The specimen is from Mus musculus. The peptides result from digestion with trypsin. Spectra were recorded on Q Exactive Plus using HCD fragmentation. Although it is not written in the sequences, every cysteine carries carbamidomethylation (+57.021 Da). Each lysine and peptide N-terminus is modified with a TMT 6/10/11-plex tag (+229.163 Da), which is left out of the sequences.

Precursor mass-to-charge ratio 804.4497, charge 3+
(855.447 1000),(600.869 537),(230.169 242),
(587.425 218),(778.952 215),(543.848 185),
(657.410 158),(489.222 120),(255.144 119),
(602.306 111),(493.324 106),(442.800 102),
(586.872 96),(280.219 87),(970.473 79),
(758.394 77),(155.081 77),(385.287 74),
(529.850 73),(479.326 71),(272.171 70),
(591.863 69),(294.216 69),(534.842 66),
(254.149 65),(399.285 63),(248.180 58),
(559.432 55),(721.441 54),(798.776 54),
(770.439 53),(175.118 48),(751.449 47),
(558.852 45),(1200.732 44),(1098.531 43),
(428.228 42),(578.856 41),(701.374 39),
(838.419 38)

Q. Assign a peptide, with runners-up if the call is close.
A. KPISTTNLQDPGVLGCPR, 99%

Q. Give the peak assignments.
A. {"855.45": "y8", "600.87": "b7++", "230.17": "intact tag", "587.43": "b1", "778.95": "b10++", "543.85": "b6++", "657.41": "b8++", "489.22": "y4", "255.14": "y2-NH3", "602.31": "y5", "493.32": "b5++", "442.80": "b4++", "970.47": "y9", "758.39": "y7", "155.08": "internal PG", "272.17": "y2", "591.86": "b7-H2O++", "294.22": "b1++", "534.84": "b6-H2O++", "254.15": "internal PGV", "399.29": "b3++", "559.43": "a1", "721.44": "b9++", "798.78": "precursor-NH3+++", "770.44": "b10-NH3++", "175.12": "y1", "1200.73": "b7", "1098.53": "y10", "428.23": "y8++", "701.37": "y6", "838.42": "y8-NH3"}

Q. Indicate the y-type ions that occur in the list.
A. y1, y2, y4, y5, y6, y7, y8, y9 and y10.

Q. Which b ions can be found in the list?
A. b1, b3, b4, b5, b6, b7, b8, b9 and b10.